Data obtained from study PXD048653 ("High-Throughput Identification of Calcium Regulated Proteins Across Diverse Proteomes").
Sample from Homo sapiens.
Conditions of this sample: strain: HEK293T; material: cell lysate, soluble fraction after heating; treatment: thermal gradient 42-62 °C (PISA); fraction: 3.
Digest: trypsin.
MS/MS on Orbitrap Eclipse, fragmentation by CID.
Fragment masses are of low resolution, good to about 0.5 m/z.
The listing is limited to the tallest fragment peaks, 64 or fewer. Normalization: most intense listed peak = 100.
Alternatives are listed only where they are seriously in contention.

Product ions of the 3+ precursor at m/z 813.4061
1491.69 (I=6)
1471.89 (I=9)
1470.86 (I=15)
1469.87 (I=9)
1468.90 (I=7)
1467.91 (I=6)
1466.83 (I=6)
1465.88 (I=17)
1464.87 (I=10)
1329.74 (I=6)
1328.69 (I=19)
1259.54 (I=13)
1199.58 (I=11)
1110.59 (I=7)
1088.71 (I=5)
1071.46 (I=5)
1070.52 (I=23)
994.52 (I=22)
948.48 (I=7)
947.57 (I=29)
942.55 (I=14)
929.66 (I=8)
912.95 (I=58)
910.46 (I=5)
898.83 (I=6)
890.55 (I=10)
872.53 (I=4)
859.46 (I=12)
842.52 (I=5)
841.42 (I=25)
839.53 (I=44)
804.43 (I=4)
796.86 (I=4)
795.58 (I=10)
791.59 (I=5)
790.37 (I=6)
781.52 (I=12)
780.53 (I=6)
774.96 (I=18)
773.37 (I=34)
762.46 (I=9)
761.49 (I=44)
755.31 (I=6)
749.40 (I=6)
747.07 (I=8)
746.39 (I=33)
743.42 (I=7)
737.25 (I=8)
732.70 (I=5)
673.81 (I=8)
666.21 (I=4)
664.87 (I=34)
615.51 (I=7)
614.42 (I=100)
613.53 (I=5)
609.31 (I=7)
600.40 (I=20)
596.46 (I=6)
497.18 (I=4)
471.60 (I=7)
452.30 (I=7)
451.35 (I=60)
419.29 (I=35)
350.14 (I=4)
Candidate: unassigned